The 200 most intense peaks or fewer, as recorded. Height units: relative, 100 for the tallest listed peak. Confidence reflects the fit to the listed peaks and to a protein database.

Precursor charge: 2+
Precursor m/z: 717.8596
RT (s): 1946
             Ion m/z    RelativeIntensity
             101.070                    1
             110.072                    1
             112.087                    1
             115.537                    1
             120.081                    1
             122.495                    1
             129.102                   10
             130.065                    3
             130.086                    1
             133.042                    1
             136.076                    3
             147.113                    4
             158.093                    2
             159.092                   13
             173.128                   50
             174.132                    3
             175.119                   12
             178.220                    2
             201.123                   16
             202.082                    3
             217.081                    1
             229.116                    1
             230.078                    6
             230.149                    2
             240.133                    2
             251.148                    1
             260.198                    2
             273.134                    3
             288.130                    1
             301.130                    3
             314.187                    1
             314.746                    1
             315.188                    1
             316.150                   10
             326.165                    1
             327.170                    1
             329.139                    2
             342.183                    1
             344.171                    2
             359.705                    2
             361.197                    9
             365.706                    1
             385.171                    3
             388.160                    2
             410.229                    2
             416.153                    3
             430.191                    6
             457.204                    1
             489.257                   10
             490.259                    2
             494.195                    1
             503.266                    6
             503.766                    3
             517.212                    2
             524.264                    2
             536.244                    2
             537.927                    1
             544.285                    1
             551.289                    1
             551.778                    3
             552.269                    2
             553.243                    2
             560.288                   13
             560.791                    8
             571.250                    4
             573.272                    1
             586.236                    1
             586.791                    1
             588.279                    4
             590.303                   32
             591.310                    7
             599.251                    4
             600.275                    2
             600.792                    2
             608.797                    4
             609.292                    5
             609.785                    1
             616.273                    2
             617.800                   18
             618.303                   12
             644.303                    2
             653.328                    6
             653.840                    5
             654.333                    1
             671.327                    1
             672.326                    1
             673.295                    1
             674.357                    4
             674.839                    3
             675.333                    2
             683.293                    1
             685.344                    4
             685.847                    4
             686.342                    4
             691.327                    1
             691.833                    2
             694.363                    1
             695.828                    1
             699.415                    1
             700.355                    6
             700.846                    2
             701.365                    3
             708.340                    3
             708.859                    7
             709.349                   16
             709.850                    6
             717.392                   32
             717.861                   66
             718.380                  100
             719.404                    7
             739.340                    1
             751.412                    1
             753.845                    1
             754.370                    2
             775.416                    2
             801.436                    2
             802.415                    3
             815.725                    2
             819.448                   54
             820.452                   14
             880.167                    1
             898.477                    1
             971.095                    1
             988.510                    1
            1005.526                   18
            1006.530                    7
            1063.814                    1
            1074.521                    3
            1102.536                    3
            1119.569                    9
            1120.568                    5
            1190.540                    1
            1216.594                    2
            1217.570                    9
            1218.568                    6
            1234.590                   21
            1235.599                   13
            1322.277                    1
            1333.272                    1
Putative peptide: SIDNWTKTQWR (99%)
PTMs: none
Chemical formula: C64H95N19O19
Calculated monoisotopic mass: 1433.7052 Da
Precursor mass error: -0.4 ppm
Bonds covered: 9 of 10
Observed mass: 1433.705 Da
Peak labels:
* 101.07 = immonium Q
* 112.09 = immonium R-NH3
* 158.09 = y1-NH3
* 159.09 = immonium W
* 173.13 = a2
* 174.13 = a2+i
* 175.12 = y1
* 201.12 = b2
* 202.08 = int DN-CO
* 229.12 = int ID
* 230.08 = int DN
* 230.15 = int TK
* 273.13 = int NW-CO
* 301.13 = int NW
* 316.15 = b3
* 344.17 = y2-NH3
* 359.71 = y5^2
* 361.20 = y2
* 410.23 = y6^2
* 416.15 = int DNW
* 430.19 = b4
* 489.26 = y3
* 490.26 = y3+i
* 503.27 = y7^2
* 503.77 = y7^2+i
* 544.29 = int KTQW
* 551.78 = y8-NH3^2
* 560.29 = y8^2
* 560.79 = y8^2+i
* 573.27 = y4-NH3
* 588.28 = a5
* 590.30 = y4
* 591.31 = y4+i
* 599.25 = b5-NH3
* 608.80 = y9-H2O^2
* 609.29 = y9-NH3^2
* 616.27 = b5
* 617.80 = y9^2
* 618.30 = y9^2+i
* 708.86 = p-H2O^2
* 709.35 = p-NH3^2
* 709.85 = p-NH3^2+i
* 717.86 = p^2
* 801.44 = y6-H2O
* 802.42 = y6-NH3
* 819.45 = y6
* 820.45 = y6+i
* 1005.53 = y7
* 1006.53 = y7+i
* 1074.52 = b9
* 1102.54 = y8-NH3
* 1119.57 = y8
* 1120.57 = y8+i
* 1216.59 = y9-H2O
* 1217.57 = y9-NH3
* 1218.57 = y9-NH3+i
* 1234.59 = y9
* 1235.60 = y9+i

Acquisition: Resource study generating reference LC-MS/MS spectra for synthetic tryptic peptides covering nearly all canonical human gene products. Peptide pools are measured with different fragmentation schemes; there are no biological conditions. Sample conditions: run type: standard. Fragmented using HCD. Material: synthetic peptides.